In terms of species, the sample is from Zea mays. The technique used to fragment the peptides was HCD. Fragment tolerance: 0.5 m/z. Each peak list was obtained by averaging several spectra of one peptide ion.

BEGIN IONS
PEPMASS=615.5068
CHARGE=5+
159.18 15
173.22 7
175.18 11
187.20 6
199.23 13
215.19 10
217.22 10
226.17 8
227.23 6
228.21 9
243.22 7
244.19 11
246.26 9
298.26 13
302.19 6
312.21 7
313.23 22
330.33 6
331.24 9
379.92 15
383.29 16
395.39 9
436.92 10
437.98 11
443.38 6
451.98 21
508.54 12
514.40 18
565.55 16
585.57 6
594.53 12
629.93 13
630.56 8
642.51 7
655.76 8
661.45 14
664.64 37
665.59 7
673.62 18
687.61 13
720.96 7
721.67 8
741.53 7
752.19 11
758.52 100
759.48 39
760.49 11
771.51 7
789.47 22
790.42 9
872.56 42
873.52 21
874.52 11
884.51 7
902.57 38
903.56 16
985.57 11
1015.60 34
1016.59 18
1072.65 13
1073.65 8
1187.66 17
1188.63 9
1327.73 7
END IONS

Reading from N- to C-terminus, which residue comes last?
That is arginine (R).

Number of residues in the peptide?
Its length is 27 residues.

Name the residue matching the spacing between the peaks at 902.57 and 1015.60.
The two peaks differ by 113.03; this matches leucine or isoleucine (L/I), residue mass 113.08.

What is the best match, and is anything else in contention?
KGHSYSEIINESLIESVDSLNPFMHAR (0.99)

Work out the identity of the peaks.
175.18 is y1; 246.26 is y2; 383.29 is y3; 514.40 is y4; 661.45 is y5; 758.52 is y6; 379.92 is y6(2+); 872.56 is y7; 436.92 is y7(2+); 985.57 is y8; 1072.65 is y9; 1187.66 is y10; 594.53 is y10(2+); 687.61 is y12(2+); 752.19 is y13(2+); 789.47 is b7; 395.39 is b7(2+); 902.57 is b8; 451.98 is b8(2+); 1015.60 is b9; 508.54 is b9(2+); 565.55 is b10(2+); 673.62 is b12(2+); 228.21 is y2-18; 741.53 is y6-17; 642.51 is b6-18; 771.51 is b7-18; 884.51 is b8-18; 1327.73 is b12-18; 664.64 is b12-18(2+); 720.96 is b13-18(2+); 629.93 is b11(2+) or b17(3+); 759.48 is y6+i; 790.42 is b7+i; 873.52 is y7+i; 903.56 is b8+i; 1016.59 is b9+i; 1073.65 is y9+i; 1188.63 is y10+i